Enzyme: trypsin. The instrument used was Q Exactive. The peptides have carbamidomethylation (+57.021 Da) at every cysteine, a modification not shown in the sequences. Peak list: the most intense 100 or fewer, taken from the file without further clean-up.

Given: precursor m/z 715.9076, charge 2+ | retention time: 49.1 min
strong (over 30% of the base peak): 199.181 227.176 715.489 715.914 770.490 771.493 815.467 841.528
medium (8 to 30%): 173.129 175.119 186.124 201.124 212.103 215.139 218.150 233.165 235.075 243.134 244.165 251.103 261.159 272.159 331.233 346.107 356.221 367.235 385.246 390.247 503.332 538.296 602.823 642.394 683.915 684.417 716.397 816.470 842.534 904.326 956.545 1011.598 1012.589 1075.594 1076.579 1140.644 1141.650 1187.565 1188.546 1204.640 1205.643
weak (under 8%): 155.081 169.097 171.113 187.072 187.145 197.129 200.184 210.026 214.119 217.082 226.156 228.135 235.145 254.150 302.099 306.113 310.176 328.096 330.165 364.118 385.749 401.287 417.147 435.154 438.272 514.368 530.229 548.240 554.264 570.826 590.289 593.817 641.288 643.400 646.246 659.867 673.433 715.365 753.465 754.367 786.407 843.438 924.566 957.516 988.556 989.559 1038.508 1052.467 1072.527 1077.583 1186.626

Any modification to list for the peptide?
Yes: oxidation on M5.

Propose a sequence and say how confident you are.
LIESM(ox)APGIISRK
Conf.: 99%

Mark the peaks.
199.181 is a2; 200.184 is a2 M+1; 227.176 is b2; 306.113 is SM(ox)A internal; 330.165 is IES internal; 346.107 is ESM(ox)-H2O internal; 356.221 is b3; 364.118 is ESM(ox) internal; 390.247 is y3; 435.154 is ESM(ox)A internal; 503.332 is y4; 538.296 is y10²⁺; 570.826 is y11-CH4SO²⁺; 590.289 is b5; 593.817 is y11-H2O²⁺; 602.823 is y11²⁺; 673.433 is y6; 753.465 is y7-NH3; 770.490 is y7; 771.493 is y7 M+1; 841.528 is y8; 842.534 is y8 M+1; 924.566 is y9-CH4SO; 988.556 is y9; 989.559 is y9 M+1; 1011.598 is y10-CH4SO; 1075.594 is y10; 1140.644 is y11-CH4SO; 1141.650 is y11-CH4SO M+1; 1186.626 is y11-H2O; 1204.640 is y11; 1205.643 is y11 M+1

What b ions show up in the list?
b2, b3 and b5.

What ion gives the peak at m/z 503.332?
You are looking at y4 at m/z 503.332, which corresponds to the last 4 residues (ISRK), charge 1+.